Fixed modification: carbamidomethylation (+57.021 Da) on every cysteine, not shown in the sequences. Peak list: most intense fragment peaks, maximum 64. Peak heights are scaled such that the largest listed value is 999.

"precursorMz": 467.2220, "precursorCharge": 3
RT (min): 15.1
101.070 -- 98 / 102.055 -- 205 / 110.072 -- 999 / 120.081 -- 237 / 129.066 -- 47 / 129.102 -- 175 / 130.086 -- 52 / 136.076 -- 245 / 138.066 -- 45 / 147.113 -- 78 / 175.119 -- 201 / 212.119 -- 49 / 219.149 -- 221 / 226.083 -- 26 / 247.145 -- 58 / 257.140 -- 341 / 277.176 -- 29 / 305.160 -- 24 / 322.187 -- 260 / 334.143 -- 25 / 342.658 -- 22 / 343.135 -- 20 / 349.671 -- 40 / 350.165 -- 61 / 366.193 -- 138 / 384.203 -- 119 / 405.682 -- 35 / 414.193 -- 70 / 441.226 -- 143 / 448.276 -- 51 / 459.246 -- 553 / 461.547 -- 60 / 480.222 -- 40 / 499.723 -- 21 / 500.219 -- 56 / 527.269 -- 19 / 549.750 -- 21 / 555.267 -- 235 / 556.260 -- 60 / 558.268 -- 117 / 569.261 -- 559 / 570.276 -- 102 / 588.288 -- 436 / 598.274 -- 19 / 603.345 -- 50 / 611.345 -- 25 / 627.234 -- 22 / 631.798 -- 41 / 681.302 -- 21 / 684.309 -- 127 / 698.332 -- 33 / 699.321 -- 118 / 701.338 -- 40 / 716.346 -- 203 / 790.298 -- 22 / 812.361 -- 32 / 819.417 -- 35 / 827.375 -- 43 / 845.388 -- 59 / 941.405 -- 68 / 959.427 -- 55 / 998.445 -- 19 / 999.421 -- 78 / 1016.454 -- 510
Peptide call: HFVGNEQEHFR, near certain
Modified residues: none; Precursor mass error: +0.9 ppm; Intensity explained: 79%; Cleavages seen: 10 of 10; Precursor neutral mass: 1398.644 Da
Peak annotations: y1 = 175.12, y2 = 322.19, y3 = 459.25, y4 = 588.29, y5 = 716.35, y6 = 845.39, y7 = 959.43, y7++ = 480.22, y8 = 1016.45, y9++ = 558.27, y10++ = 631.80, b3 = 384.20, b4 = 441.23, b5 = 555.27, b6 = 684.31, b6++ = 342.66, b7 = 812.36, b8 = 941.41, y2-NH3 = 305.16, y4-H2O = 570.28, y5-H2O = 698.33, y5-NH3 = 699.32, y5-H2O++ = 349.67, y5-NH3++ = 350.17, y6-H2O = 827.38, y6-H2O++ = 414.19, y8-H2O = 998.45, y8-NH3 = 999.42, y8-H2O++ = 499.72, y8-NH3++ = 500.22, y9-NH3++ = 549.75, b3-H2O = 366.19, b6-NH3++ = 334.14, a2 = 257.14, a5 = 527.27, p-NH3+++ = 461.55, int(FV-CO) = 219.15, int(FV) = 247.15, Q immonium = 101.07, E immonium = 102.06, H immonium = 110.07, F immonium = 120.08

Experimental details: Taxonomy: Sordaria macrospora. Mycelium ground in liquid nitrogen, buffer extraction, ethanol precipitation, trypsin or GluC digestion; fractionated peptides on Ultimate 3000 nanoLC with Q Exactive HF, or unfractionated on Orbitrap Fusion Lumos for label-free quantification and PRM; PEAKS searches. Experimental condition: strain: R19027 (wild type); genotype: wild type; genome: PRJNA391581; material: mycelium; time: 7 days; medium: BMM liquid medium; method: trypsin digestion, pH 8. Protein cleavage by trypsin.